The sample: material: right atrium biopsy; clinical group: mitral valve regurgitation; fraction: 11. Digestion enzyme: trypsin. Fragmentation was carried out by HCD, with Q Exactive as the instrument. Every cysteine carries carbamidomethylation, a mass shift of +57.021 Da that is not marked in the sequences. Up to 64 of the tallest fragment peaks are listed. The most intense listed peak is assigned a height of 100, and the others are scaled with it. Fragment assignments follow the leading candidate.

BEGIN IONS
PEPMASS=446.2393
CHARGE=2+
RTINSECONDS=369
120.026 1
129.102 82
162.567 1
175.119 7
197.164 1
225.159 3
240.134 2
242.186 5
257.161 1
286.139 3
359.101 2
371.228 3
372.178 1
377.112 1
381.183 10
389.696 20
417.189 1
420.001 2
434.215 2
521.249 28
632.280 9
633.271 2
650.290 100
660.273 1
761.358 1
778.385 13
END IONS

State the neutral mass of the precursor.
M = (m/z − 1.00728) × 2 = 890.464 Da.

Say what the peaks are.
175.119 [y1] | 434.215 [y3] | 521.249 [y4] | 650.290 [y5] | 778.385 [y6] | 389.696 [y6^2] | 242.186 [b2] | 371.228 [b3] | 257.161 [y2-NH3] | 417.189 [y3-NH3] | 632.280 [y5-H2O] | 633.271 [y5-NH3] | 761.358 [y6-NH3] | 381.183 [y6-NH3^2] | 225.159 [b2-NH3] | 359.101 [internal ESC-H2O] | 377.112 [internal ESC]

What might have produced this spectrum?
1. LKESCVR	0.99